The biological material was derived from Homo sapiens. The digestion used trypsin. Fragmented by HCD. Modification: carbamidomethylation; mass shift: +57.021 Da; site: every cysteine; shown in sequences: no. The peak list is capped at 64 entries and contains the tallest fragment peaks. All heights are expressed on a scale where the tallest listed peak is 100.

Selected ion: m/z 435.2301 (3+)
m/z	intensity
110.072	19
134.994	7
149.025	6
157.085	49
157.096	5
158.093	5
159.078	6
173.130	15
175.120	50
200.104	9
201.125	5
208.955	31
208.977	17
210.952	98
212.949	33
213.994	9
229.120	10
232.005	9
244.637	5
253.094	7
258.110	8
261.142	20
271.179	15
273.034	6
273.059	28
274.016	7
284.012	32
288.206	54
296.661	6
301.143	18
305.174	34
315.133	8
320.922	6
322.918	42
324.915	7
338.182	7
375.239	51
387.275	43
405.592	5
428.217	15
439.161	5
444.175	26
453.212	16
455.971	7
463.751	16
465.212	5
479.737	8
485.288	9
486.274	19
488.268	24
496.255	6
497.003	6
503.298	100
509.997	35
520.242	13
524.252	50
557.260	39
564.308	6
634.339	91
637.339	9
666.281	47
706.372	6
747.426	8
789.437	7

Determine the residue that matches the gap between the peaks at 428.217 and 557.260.
For a gap of 129.043, the match is glutamate (E), with residue mass 129.043.

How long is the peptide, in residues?
Number of residues: 11.

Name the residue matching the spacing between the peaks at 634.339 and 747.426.
They sit 113.087 apart, and that matches leucine or isoleucine (L/I) (residue mass 113.084).

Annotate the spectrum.
175.12 [y1], 288.21 [y2], 375.24 [y3], 503.30 [y4], 634.34 [y5], 747.43 [y6], 229.12 [b2], 428.22 [b4], 557.26 [b5], 158.09 [y1-NH3], 271.18 [y2-NH3], 485.29 [y4-H2O], 486.27 [y4-NH3], 201.13 [a2], 315.13 [int(DAQ)], 444.18 [int(DAQE)]

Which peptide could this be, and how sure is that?
IDAQEIMQSLR
Posterior probability: 0.99
Other contenders: none

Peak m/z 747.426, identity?
The peak at m/z 747.426 comes from y6, that is, the last 6 residues (IMQSLR), charge 1+.

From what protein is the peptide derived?
Mitochondrial adenyl nucleotide antiporter SLC25A25 (SLC25A25, Q6KCM7), residues 98 to 108.

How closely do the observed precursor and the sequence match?
The expected m/z is 435.2273, making the error +6.3 ppm.

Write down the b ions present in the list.
b2, b4 and b5.